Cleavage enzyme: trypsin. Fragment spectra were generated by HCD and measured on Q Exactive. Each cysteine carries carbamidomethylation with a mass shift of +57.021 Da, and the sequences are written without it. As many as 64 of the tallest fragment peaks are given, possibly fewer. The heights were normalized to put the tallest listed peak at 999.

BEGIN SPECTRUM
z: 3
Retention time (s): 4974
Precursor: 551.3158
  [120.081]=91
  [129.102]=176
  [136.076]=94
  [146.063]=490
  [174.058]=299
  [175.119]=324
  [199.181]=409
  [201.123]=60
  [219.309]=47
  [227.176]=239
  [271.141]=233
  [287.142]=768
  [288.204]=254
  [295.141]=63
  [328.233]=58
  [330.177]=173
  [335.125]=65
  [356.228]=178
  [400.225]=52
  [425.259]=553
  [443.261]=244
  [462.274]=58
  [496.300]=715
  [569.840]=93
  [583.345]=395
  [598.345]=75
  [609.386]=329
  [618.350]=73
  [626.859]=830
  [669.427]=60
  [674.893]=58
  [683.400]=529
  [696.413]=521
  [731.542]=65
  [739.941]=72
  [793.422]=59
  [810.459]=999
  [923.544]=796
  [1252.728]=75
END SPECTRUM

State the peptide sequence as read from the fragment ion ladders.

With a charge of 3+, the precursor at m/z 551.3158 amounts to 1650.926 Da as a neutral molecule.

y series, read from the C-terminus, beginning at water plus a proton (19.018):
y1 175.119: +156.101 = R
y2 288.204: +113.085 = L/I
y3 425.259: +137.055 = H
y4 496.300: +71.041 = A
y5 609.386: +113.086 = L/I
y6 696.413: +87.027 = S
y7 810.459: +114.046 = N
y8 923.544: +113.085 = L/I
y ion 1252.728: +329.184 = residues not identified by this step
From the final y ion to the whole peptide (MH+): 399.20 = residues not identified by this step

The b series is read from the N-terminus and starts from a proton (1.007):
b1 174.058: +173.051 = M with the terminal +42.01
b2 287.142: +113.084 = L/I
b3 400.225: +113.083 = L/I

These steps get as far as [+42.0106]-MLL<gap 329.184>LNSLAHLR, leaving the gaps open. L is written for L/I.

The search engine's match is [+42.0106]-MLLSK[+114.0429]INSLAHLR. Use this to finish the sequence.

- SK[+114.0429]: calculated 329.170, observed 329.184
Whole peptide: calculated 1650.924 Da, measured 1650.926.

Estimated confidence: very strong, 99%
Ions assigned: 146.063 [a1+], 174.058 [b1+], 175.119 [y1+], 199.181 [int. LL-CO], 201.123 [int. LS], 227.176 [int. LL], 287.142 [b2+], 288.204 [y2+], 328.233 [int. K[+114.0429]I-CO], 330.177 [int. SK[+114.0429]], 356.228 [int. K[+114.0429]I], 400.225 [b3+], 425.259 [y3+], 443.261 [int. LSK[+114.0429]], 462.274 [y8++], 496.300 [y4+], 583.345 [y9++], 609.386 [y5+], 618.350 [y10-NH3++], 626.859 [y10++], 674.893 [y11-NH3++], 683.400 [y11++], 696.413 [y6+], 739.941 [y12++], 793.422 [y7-NH3+], 810.459 [y7+], 923.544 [y8+], 1252.728 [y10+]